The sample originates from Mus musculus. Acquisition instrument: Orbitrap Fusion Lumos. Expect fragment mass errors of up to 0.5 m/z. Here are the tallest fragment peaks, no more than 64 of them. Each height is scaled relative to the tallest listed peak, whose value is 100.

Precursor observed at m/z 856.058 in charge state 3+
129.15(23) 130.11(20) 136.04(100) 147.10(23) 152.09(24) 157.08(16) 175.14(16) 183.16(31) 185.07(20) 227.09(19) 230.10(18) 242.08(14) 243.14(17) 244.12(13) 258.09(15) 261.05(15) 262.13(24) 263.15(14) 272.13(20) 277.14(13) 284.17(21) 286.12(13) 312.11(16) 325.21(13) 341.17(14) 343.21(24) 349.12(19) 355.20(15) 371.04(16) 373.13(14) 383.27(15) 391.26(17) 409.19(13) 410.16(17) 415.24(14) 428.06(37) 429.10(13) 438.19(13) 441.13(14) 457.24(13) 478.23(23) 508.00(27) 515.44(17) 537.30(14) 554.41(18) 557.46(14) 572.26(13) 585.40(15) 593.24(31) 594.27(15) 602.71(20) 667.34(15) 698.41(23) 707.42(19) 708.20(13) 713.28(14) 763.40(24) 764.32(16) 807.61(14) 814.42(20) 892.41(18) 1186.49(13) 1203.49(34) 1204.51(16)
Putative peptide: TQDGVALEIQPLNS[Phospho]QEGLDSEDK
ID confidence: 99%
Lower-ranked matches: -
PTMs: phosphorylation on S14; Explained intensity: 26%; Cleavages seen: 10 of 22; Protein: Plasma membrane calcium-transporting ATPase 4 (Atp2b4, Q6Q477); Order taken from the database: T1-Q2, D3-A6, L7-E8, I9-Q15, G17-L18
Assignments: y1 +K (147.10); y2 +D (262.13); y3 +E (391.26); y4 +S (478.23); y5 +D (593.24); y7 +GL (763.40); y8 +E (892.41); b2 +TQ (230.10); b6 (572.26); b8 +LE (814.42); y1-H2O (129.15); y3-H2O (373.13); y11-H3PO4 (1203.49); b7-H2O (667.34); y5 M+1 (594.27); y11-H3PO4 M+1 (1204.51)